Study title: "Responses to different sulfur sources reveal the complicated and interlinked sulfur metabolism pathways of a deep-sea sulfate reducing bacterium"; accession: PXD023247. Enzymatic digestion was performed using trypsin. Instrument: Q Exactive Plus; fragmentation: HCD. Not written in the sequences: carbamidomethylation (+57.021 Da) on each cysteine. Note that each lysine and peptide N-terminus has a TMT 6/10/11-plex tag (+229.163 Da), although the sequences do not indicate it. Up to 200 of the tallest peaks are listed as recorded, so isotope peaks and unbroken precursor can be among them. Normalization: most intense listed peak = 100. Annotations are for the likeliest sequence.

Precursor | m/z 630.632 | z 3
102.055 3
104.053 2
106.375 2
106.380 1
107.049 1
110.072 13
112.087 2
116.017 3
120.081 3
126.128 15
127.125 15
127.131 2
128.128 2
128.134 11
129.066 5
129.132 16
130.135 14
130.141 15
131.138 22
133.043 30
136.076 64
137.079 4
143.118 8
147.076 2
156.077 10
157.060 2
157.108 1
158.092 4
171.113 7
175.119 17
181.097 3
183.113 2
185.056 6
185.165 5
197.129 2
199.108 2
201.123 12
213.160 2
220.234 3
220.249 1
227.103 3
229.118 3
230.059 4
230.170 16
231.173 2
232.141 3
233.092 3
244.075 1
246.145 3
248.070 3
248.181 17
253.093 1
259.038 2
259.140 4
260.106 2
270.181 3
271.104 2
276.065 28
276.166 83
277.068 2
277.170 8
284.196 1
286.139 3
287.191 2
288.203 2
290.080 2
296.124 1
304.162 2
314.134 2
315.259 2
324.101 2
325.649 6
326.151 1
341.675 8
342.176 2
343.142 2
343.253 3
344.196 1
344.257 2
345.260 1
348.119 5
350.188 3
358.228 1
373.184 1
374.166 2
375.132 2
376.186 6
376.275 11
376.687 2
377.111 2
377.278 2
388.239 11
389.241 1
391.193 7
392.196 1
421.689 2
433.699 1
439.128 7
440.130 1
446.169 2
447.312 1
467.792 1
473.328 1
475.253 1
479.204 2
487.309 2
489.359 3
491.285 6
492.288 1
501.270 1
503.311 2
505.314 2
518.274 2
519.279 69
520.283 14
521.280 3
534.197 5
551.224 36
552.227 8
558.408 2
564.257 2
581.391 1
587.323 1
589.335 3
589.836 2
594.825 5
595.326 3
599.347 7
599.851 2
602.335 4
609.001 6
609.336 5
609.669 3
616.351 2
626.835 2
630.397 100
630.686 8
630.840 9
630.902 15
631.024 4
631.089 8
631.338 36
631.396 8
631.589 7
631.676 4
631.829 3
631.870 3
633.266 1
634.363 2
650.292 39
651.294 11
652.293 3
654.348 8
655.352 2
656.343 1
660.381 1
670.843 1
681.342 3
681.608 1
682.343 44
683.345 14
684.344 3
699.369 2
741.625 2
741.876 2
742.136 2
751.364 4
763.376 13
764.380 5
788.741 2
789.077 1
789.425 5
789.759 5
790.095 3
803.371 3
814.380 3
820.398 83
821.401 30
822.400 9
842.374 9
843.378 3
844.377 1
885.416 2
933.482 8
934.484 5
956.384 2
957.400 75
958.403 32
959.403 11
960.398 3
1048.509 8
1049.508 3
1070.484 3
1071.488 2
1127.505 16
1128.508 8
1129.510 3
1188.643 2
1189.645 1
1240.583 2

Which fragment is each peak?
175.119 [y1 +R], 276.166 [y2 +T], 391.193 [y3 +D], 551.224 [y4 +C], 650.292 [y5 +V], 325.649 [y5^2], 763.376 [y6 +L], 820.398 [y7 +G], 933.482 [y8 +I], 1048.509 [y9 +D], 287.191 [b1 +G], 388.239 [b2 +T], 519.279 [b3 +M], 682.343 [b4 +Y], 842.374 [b5 +C], 957.400 [b6 +D], 1070.484 [b7 +I], 1127.505 [b8 +G], 1240.583 [b9 +L], 157.108 [y1-H2O], 158.092 [y1-NH3], 259.140 [y2-NH3], 373.184 [y3-H2O], 374.166 [y3-NH3], 534.197 [y4-NH3], 633.266 [y5-NH3], 803.371 [y7-NH3], 501.270 [b3-H2O], 491.285 [a3], 654.348 [a4], 814.380 [a5], 143.118 [internal-IG-CO], 171.113 [internal-IG], 185.165 [internal-LV-CO], 201.123 [internal-DI-CO], 213.160 [internal-LV], 229.118 [internal-DI], 248.070 [internal-CD-CO], 260.106 [internal-VC], 270.181 [internal-GLV], 276.065 [internal-CD], 284.196 [internal-IGL], 286.139 [internal-DIG], 324.101 [internal-YC], 375.132 [internal-VCD], 377.111 [internal-CDT], 439.128 [internal-YCD], 446.169 [internal-CDIG], 104.053 [M immonium], 112.087 [R-NH3 immonium], 133.043 [C(cam) immonium], 136.076 [Y immonium], 230.170 [cleaved tag], 126.128 [reporter ion], 127.125 [reporter ion], 127.131 [reporter ion], 128.128 [reporter ion], 128.134 [reporter ion], 129.132 [reporter ion], 130.135 [reporter ion], 130.141 [reporter ion], 131.138 [reporter ion], 137.079 [Y immonium M+1], 231.173 [cleaved tag M+1], 277.068 [internal-CD M+1], 277.170 [y2 M+1], 326.151 [y5^2 M+1], 389.241 [b2 M+1], 392.196 [y3 M+1], 440.130 [internal-YCD M+1], 492.288 [a3 M+1], 520.283 [b3 M+1], 552.227 [y4 M+1], 651.294 [y5 M+1], 652.293 [y5 M+2], 655.352 [a4 M+1], 683.345 [b4 M+1], 684.344 [b4 M+2], 764.380 [y6 M+1], 821.401 [y7 M+1], 822.400 [y7 M+2], 843.378 [b5 M+1], 844.377 [b5 M+2], 934.484 [y8 M+1], 958.403 [b6 M+1], 959.403 [b6 M+2], 960.398 [b6 M+3], 1049.508 [y9 M+1], 1071.488 [b7 M+1], 1128.508 [b8 M+1], 1129.510 [b8 M+2]

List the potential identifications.
GTMYCDIGLVCDTR
P(correct): 99%

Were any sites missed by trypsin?
Missed cleavages: none.

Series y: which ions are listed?
y1, y2, y3, y4, y5, y6, y7, y8 and y9.